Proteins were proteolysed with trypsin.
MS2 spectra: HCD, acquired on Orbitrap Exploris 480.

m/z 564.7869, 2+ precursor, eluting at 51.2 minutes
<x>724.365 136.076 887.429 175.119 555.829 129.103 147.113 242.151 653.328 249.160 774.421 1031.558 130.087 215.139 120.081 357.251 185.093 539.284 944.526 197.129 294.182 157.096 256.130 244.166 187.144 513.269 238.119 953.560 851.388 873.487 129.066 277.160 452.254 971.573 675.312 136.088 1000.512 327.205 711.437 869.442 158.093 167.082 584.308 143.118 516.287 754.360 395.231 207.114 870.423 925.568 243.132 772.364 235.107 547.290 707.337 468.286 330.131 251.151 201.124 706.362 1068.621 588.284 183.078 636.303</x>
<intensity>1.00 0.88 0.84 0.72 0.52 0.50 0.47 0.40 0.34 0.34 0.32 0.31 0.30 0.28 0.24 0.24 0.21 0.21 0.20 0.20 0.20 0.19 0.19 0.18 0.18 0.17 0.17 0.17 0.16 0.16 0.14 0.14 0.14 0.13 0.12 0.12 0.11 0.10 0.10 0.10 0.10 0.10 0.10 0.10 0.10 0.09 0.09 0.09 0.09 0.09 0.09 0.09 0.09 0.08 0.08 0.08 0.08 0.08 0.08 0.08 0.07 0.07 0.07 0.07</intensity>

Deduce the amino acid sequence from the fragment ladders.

The precursor at m/z 564.7869, charge 2+, has a neutral mass of 1127.559 Da.

y ions in order from the C-terminus, measured from water plus a proton (19.018):
y1 147.113: +128.095 = K
y2 294.182: +147.069 = F
y3 395.231: +101.049 = T
y4 452.254: +57.023 = G
y5 539.284: +87.030 = S
y6 653.328: +114.044 = N
y7 724.365: +71.037 = A
y8 887.429: +163.064 = Y
y9 1000.512: +113.083 = L/I
MH+ minus the last y ion: 128.05 = a gap that could be Q, or A + G

Start at 1.007 (a proton) and follow the b series from the N-terminus:
b(n) 129.066: +128.059 = a gap that could be Q, or A + G
b(n) 242.151: +113.085 = L/I

That gives (128.059 Da)LYANSGTFK; these steps do not settle the rest. L is written for L/I.

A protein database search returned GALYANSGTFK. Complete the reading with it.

GA weighs 128.059, for the gap of 128.059.
The whole peptide comes to 1127.561 Da, against 1127.559 measured.

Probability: 0.99
Matched peaks:
724.365 → y7
136.076 → Y immonium
887.429 → y8
129.103 → y1-H2O
147.113 → y1
242.151 → b3
653.328 → y6
130.087 → y1-NH3
120.081 → F immonium
539.284 → y5
294.182 → y2
129.066 → b2
452.254 → y4
1000.512 → y9
395.231 → y3
207.114 → int YA-CO
235.107 → int YA
707.337 → y7-NH3
706.362 → y7-H2O
636.303 → y6-NH3